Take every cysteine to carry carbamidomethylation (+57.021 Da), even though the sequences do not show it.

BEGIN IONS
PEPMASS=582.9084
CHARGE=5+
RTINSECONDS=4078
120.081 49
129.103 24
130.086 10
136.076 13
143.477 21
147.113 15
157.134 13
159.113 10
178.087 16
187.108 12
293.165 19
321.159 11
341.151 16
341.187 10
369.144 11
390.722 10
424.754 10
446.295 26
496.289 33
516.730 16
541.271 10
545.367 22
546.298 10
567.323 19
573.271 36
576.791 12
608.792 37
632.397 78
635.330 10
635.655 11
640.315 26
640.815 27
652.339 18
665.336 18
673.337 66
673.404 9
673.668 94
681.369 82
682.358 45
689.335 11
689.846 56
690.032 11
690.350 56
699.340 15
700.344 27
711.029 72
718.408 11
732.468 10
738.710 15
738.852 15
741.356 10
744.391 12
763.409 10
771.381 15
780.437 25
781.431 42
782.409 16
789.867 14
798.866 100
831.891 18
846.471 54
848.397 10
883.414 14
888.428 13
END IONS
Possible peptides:
1) RPIEANVINKLWM(+15.99)IALDM(+15.99)SHGINSR (99%)
Elemental formula: C126H208N38O37S2 | Theoretical neutral mass: 2909.5004 Da | Mass error: +1.8 ppm | Share of listed intensity explained: 38% | Bonds covered: 14 of 24 | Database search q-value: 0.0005 | Observed mass: 2909.506 Da | Stretches of unproven order: R1-E4, D17-H20, G21-R25
Labelled peaks:
b6++ 341.187
b7++ 390.722
b4 496.289
y9++ 516.730
y10-CH4SO++ 541.271
y5 546.298
b5 567.323
y10++ 573.271
y11-CH4SO++ 576.791
y11++ 608.792
y16+++ 635.330
y12++ 665.336
y17+++ 673.337
y17+++ 13C 673.668
b6 681.369
y18+++ 711.029
y13++ 738.852
b7-NH3 763.409
b7 780.437
y14++ 831.891
y15++ 888.428

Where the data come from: Organism: Caenorhabditis elegans. Experimental condition: treatment: BS3 cross-linking; dose: 0.5 mM BS3; extract: in-gel trypsin digest of cross-linked bands. Protein digestion was performed with trypsin. What were the spectra measured on? Orbitrap Ascend.